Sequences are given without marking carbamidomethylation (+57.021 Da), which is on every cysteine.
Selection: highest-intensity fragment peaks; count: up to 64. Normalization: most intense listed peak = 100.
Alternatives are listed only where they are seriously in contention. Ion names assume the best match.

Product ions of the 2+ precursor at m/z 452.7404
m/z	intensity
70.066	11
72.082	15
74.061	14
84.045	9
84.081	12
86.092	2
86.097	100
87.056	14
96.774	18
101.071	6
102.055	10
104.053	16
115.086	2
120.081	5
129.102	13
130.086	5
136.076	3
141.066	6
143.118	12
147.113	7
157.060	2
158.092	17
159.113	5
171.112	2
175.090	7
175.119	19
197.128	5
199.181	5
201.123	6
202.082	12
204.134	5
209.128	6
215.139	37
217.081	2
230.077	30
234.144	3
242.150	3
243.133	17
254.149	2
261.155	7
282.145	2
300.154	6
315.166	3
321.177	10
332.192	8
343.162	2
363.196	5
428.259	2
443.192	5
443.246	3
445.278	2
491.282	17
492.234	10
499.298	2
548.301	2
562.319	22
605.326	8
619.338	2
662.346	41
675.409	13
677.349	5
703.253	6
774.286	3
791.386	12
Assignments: {"86.097": "imm L/I", "662.346": "y6", "215.139": "a2", "175.119": "y1", "158.092": "y1-17", "243.133": "b2", "74.061": "imm T", "791.386": "y7", "143.118": "int(GI-28)", "102.055": "imm E", "492.234": "y4", "84.045": "imm E-18", "605.326": "y5", "300.154": "b3", "363.196": "y3", "282.145": "b3-18", "217.081": "int(ES)", "171.112": "int(GI)"}
Potential peptides:
#1 LEGIESTR - 99%
Mods: none
Calculated monoisotopic mass: 903.4662 Da
Mass error: +0.1 ppm
Explained intensity: 49%
Cleavages seen: 6 of 7
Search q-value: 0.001
Precursor neutral mass: 903.466 Da

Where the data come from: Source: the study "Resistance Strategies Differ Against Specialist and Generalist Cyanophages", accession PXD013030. Sample conditions: organism: Synechococcus; treatment: cyanophage infection. Proteolysis was carried out with trypsin. The fragmentation method was HCD, and the measurements were made on Q Exactive.